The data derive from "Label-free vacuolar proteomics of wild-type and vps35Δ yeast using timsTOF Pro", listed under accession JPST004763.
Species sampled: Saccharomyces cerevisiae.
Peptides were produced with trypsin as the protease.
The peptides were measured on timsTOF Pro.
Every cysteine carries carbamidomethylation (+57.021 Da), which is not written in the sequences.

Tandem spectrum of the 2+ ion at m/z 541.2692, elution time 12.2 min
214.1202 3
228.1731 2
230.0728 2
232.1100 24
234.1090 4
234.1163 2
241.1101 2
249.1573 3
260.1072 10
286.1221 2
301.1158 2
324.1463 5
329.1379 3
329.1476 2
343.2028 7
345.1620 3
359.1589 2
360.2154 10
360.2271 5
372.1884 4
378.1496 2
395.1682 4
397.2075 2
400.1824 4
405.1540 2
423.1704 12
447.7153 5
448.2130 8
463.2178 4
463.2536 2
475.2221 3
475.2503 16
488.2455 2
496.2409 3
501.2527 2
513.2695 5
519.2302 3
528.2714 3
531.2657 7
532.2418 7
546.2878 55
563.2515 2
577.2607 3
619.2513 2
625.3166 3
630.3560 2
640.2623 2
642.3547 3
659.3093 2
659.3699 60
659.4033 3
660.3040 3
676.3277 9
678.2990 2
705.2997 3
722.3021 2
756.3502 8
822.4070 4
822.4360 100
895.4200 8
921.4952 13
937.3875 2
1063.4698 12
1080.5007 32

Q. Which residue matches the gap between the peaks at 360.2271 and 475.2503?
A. Spacing 115.0232 -> aspartate (D), residue mass 115.0269.

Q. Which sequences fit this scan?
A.
  CVYLADNVK: 99%

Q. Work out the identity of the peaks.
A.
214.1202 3 internal-NV
228.1731 2 unknown
230.0728 2 unknown
232.1100 24 a2
234.1090 4 unknown
234.1163 2 unknown
241.1101 2 unknown
249.1573 3 unknown
260.1072 10 b2
286.1221 2 unknown
301.1158 2 internal-ADN
324.1463 5 unknown
329.1379 3 unknown
329.1476 2 internal-DNV
343.2028 7 y3-NH3
345.1620 3 unknown
359.1589 2 unknown
360.2154 10 unknown
360.2271 5 y3
372.1884 4 unknown
378.1496 2 unknown
395.1682 4 a3
397.2075 2 unknown
400.1824 4 internal-ADNV
405.1540 2 b3-H2O
423.1704 12 b3
447.7153 5 unknown
448.2130 8 unknown
463.2178 4 internal-YLAD
463.2536 2 unknown
475.2221 3 unknown
475.2503 16 y4
488.2455 2 unknown
496.2409 3 unknown
501.2527 2 unknown
513.2695 5 unknown
519.2302 3 unknown
528.2714 3 y5-H2O
531.2657 7 unknown
532.2418 7 unknown
546.2878 55 y5
563.2515 2 unknown
577.2607 3 unknown
619.2513 2 unknown
625.3166 3 unknown
630.3560 2 unknown
640.2623 2 unknown
642.3547 3 y6-NH3
659.3093 2 unknown
659.3699 60 y6
659.4033 3 unknown
660.3040 3 unknown
676.3277 9 unknown
678.2990 2 unknown
705.2997 3 unknown
722.3021 2 unknown
756.3502 8 unknown
822.4070 4 unknown
822.4360 100 y7
895.4200 8 unknown
921.4952 13 y8
937.3875 2 unknown
1063.4698 12 unknown
1080.5007 32 unknown

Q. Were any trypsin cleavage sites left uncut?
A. No, none.

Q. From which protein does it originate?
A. Putative uncharacterized protein YHR045W (YHR045W, P38775), residues 394 to 402.